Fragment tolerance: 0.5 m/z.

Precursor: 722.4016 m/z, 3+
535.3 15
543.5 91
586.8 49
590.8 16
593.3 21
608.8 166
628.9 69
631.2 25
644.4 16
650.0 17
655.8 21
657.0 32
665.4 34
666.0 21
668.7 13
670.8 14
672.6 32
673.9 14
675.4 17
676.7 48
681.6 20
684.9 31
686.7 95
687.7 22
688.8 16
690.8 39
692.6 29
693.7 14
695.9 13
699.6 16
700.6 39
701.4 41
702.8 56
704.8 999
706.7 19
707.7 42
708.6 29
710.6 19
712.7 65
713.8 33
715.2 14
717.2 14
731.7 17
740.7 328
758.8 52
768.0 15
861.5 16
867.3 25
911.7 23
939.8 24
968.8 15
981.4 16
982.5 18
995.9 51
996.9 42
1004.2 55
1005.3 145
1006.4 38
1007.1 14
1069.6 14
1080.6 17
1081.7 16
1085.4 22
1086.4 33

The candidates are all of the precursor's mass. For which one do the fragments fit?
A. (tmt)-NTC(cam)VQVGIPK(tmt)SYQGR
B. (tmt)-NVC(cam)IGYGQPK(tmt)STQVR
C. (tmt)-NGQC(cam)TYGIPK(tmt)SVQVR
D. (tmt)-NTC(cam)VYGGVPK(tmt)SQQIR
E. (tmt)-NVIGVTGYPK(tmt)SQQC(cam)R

(tmt)-NTC(cam)VYGGVPK(tmt)SQQIR, labeled D. Matched b and y ions stand at 5 for A, 3 for B, 3 for C, 15 for D and 5 for E.

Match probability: 0.98
Assignments: y7++ (543.5), b5 (867.3), y14++ (911.7)